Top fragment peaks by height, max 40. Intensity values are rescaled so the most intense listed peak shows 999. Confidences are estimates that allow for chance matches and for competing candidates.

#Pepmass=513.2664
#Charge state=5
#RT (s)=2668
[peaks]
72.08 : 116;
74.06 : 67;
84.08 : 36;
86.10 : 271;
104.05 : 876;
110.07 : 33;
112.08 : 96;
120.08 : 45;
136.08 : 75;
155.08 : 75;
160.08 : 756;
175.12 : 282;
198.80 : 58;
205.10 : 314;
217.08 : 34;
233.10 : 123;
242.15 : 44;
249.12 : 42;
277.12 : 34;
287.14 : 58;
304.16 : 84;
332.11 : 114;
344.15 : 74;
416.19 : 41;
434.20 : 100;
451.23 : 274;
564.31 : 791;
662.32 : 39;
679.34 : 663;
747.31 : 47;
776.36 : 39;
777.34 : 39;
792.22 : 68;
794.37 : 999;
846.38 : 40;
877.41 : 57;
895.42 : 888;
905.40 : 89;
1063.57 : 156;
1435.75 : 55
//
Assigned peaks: y1++ 74.06, y10+ 1063.57, y14+ 1435.75, b6+ 747.31, b7+ 846.38, int GIA 242.15, imm V 72.08, imm K-NH3 84.08, imm L/I 86.10, imm M 104.05, imm H 110.07, imm Y 136.08
Possible sequences:
1. EHGPYYVIAPGIAMPHARPETGAK: 0.60
Observed mass: 2561.296 Da

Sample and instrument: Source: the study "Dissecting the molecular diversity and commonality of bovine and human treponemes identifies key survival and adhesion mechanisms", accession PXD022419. The sample: organism: Treponema phagedenis; material: cell pellet. Cleaved with trypsin. The measurements were made on Q Exactive.